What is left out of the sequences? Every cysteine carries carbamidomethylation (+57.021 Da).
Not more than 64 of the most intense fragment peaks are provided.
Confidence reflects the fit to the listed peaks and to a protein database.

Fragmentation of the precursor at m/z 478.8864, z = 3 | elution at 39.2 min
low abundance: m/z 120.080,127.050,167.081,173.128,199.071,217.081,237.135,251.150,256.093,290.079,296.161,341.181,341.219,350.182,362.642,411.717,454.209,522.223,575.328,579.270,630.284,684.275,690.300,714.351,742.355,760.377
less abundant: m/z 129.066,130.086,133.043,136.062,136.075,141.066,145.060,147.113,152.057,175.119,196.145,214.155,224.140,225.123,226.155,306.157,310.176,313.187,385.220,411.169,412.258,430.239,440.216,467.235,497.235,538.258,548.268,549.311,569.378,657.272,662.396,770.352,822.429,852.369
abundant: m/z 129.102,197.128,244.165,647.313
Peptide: QLGSECLHVS(ph)PK - high
Modifications: phosphorylation on S10
Explained intensity: 44%
Bonds covered: 4 of 11
Protein match: Acyl-coenzyme A thioesterase 1 (Acot1, O55137)
Taxon: Mus musculus
Order not shown by the fragments: Q1-C6, L7-V9
Explained peaks:
244.17	y2
129.10	y1-H2O
147.11	y1
412.26	y4-H3PO4
549.31	y5-H3PO4
225.12	b2-NH3
822.43	y7-H3PO4
130.09	y1-NH3
662.40	y6-H3PO4
770.35	b7-H2O
214.16	a2
133.04	imm. C(cam)
497.24	b5-H2O
226.16	y2-H2O
657.27	b6-H2O
411.17	y3
224.14	b2-H2O
313.19	y3-H3PO4
548.27	y10-H3PO4^2+
454.21	b8-H2O^2+
760.38	y6
742.36	y6-H2O
411.72	y7-H3PO4^2+

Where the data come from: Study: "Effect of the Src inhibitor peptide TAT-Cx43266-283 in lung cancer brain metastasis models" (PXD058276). Sample: Mus musculus. The sample: extract: phosphopeptides (titanium dioxide enrichment). Proteolytic enzyme: trypsin. Instrument for these spectra: Q Exactive.